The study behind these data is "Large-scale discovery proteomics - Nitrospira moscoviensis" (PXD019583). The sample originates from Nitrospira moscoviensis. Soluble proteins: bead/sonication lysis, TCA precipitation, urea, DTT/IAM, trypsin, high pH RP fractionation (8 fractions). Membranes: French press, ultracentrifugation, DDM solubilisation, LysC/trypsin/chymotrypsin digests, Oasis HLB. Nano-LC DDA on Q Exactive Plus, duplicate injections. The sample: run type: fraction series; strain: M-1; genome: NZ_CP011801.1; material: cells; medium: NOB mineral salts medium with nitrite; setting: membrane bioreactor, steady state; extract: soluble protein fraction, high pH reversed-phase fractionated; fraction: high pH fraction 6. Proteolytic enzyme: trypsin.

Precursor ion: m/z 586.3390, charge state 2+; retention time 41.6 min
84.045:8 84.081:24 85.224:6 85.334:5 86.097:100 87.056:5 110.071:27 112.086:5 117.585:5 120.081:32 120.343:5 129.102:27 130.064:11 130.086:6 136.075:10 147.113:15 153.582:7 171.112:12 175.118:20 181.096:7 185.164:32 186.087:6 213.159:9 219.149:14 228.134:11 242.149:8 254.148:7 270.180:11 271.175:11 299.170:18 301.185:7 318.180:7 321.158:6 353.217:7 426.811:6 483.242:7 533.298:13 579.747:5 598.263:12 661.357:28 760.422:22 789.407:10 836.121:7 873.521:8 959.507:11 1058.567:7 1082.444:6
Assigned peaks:
  175.118 y1 +R
  533.298 y5
  661.357 y6 +Q
  760.422 y7 +V
  873.521 y8 +L
  171.112 b2 +IG
  228.134 b3 +G
  299.170 b4 +A
  271.175 a4
  186.087 internal GGA
  242.149 internal GAL
  84.045 Q-NH3 immonium
  86.097 L/I immonium
  112.086 R-NH3 immonium
Assignment: IGGALVQTTVGR (confidence 0.99)
Molecular formula: C50H90N16O16 | Theoretical neutral mass: 1170.6721 Da | Precursor error: -7.4 ppm | Explained intensity: 43% | Backbone bonds with an ion: 7 of 11 | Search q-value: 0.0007 | Source protein: DNA-directed RNA polymerase subunit beta' (rpoC, A0A0K2G9J9) | Observed mass: 1170.663 Da